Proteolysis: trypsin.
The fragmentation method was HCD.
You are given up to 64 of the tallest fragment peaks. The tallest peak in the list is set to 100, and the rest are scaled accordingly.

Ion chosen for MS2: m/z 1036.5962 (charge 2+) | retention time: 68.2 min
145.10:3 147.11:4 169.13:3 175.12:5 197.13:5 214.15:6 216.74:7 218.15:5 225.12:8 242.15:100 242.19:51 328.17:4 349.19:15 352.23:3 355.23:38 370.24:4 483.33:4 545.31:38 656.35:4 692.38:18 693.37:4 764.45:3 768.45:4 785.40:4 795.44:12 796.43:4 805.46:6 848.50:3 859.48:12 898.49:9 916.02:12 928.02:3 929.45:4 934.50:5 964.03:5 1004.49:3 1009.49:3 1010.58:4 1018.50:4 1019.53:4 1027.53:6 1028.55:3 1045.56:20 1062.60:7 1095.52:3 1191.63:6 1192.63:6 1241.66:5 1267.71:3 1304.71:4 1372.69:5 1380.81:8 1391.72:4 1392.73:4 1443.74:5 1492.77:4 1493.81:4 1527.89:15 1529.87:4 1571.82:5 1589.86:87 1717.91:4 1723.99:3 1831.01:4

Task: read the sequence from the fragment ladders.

The precursor ion at m/z 1036.5962 carries charge 2+, so its neutral mass is 2071.178 Da.

For the y series, read from the C-terminus and start from water plus a proton (19.018):
y1 147.11: +128.09 = K
y2 218.15: +71.04 = A
y3 349.19: +131.04 = M
y5 545.31: +196.12 = a gap, perhaps P + V
y6 692.38: +147.07 = F
y7 805.46: +113.08 = L/I
y8 934.50: +129.04 = E
y9 1062.60: +128.10 = K
y10 1191.63: +129.03 = E
y11 1304.71: +113.08 = L/I
y ion 1589.86: +285.15 = a gap, perhaps E + R, or V + W
Spacing between the final y ion and MH+: 482.33 = an unread stretch

Take a proton (1.007) as the start and read the b series from the N-terminus:
b2 242.15: +241.14 = a gap, perhaps L/I + Q
b3 355.23: +113.08 = L/I
b4 483.33: +128.10 = K
b ion 768.45: +285.12 = an unread stretch
b ion 1010.58: +242.13 = a gap, perhaps E + L/I, or K + N
b ion 1267.71: +257.13 = a gap, perhaps A + W, or E + K, or R + T
b ion 1380.81: +113.10 = L/I
b ion 1527.89: +147.08 = F
b ion 1723.99: +196.10 = an unread stretch
Going from the last b ion to the whole peptide (MH+ minus water): 330.18 = an unread stretch

Result: [241.14]LK[285.12]LEKELF[196.10]MAK, incomplete where a mass is shown. Each L may be isoleucine.

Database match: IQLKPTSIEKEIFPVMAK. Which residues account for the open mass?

241.14: IQ, 241.143 by calculation
285.12: PTS, 285.132 by calculation
196.10: PV, 196.121 by calculation
Whole peptide: calculated 2071.175 Da, measured 2071.178.

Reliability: very strong
Annotated peaks: y1 147.11; y2 218.15; y3 349.19; y5 545.31; y6 692.38; y7 805.46; y8 934.50; y9 1062.60; y10 1191.63; y11 1304.71; y14 1589.86; y14++ 795.44; y15++ 859.48; y16 1831.01; y16++ 916.02; b2 242.15; b3 355.23; b4 483.33; b7 768.45; b9 1010.58; b11 1267.71; b12 1380.81; b13 1527.89; b13++ 764.45; b15 1723.99; b16++ 928.02; y9-NH3 1045.56; b2-NH3 225.12; a2 214.15; int PV-CO 169.13; int PV 197.13; int LK 242.19; int PVM 328.17; int QLK 370.24; y10 M+1 1192.63